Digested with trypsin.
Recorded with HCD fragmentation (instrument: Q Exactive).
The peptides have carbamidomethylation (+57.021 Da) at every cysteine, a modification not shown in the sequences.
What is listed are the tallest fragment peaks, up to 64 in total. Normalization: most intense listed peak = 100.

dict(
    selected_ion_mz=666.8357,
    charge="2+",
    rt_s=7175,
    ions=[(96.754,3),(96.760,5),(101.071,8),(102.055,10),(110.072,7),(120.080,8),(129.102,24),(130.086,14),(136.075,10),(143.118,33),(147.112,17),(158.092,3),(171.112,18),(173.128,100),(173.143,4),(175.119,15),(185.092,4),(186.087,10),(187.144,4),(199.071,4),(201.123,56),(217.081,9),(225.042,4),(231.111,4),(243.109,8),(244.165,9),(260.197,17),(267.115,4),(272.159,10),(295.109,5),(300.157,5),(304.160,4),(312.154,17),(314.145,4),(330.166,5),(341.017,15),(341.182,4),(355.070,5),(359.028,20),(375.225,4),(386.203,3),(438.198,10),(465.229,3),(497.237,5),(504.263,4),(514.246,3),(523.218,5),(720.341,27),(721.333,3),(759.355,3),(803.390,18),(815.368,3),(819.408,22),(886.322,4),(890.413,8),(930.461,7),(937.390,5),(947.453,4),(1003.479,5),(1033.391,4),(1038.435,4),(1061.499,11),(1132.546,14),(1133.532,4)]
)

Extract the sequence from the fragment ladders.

The neutral mass calculated from the precursor m/z 666.8357 and charge 2+ is 1331.657 Da.

y ions: C-terminus first, starting mass water plus a proton (19.018):
y1 147.112: +128.094 = K
y2 260.197: +113.085 = L/I
y3 375.225: +115.028 = D
y4 504.263: +129.038 = E
y6 720.341: +216.078 = possibly D + T, or E + S
y7 819.408: +99.067 = V
y9 1061.499: +242.091 = possibly N + Q
y10 1132.546: +71.047 = A
Final y -> MH+: 200.12 = possibly L/I + S, or T + V

With a proton (1.007) as the starting point, the b ladder from the N-terminus reads:
b2 201.123: +200.116 = possibly L/I + S, or T + V
b3 272.159: +71.036 = A
b4 386.203: +114.044 = N

Joining the ladders at b 386.203 and y 819.408: 128.06 = Q

Result: [200.116 Da]ANQV[216.078 Da]EDLK, incomplete where a mass is shown. Any L could be I.

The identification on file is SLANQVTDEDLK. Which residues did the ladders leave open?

200.116 Da is SL, whose residues add up to 200.116.
216.078 Da is TD, whose residues add up to 216.075.
The whole peptide comes to 1331.657 Da, against 1331.657 measured.

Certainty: confident
Fragment ions: imm Q 101.07, imm E 102.06, y1-H2O 129.10, y1-NH3 130.09, y1 147.11, internal AN-CO 158.09, a2 173.13, internal AN 186.09, internal TD-H2O 199.07, b2 201.12, internal TD 217.08, internal NQ 243.11, a3 244.17, y2 260.20, b3 272.16, internal ANQ 314.15, y3 375.23, b4 386.20, y8-H2O²⁺ 465.23, b5-NH3 497.24, y4 504.26, y6 720.34, y7 819.41, y9 1061.50, y10 1132.55